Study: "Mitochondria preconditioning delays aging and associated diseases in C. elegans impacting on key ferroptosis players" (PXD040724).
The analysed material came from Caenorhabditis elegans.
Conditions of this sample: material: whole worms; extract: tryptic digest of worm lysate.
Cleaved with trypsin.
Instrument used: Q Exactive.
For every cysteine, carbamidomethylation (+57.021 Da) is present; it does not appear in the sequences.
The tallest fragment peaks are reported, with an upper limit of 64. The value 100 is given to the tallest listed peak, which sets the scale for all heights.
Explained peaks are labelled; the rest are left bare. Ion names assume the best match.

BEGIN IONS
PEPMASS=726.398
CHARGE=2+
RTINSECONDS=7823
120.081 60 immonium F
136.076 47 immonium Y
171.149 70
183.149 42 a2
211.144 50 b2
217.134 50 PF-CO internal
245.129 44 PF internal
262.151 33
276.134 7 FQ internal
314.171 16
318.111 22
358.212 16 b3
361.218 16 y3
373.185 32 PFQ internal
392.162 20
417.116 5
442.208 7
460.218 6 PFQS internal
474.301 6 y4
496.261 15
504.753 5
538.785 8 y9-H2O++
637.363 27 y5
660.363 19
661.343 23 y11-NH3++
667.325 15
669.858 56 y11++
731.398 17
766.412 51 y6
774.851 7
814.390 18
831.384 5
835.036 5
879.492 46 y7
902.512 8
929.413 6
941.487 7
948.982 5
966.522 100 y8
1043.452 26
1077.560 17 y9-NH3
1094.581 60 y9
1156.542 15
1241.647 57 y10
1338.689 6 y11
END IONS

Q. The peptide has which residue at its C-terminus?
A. R, arginine.

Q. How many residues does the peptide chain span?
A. It has 12 residues.

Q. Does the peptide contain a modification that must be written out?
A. No, none to report.

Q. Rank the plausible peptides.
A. {"LPFQSIEYLSVR": 0.99}

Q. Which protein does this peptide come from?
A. Galectin (lec-4, Q9GNP5), residues 124 to 135.

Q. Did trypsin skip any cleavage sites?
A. Zero.

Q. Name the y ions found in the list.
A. y3, y4, y5, y6, y7, y8, y9, y10 and y11.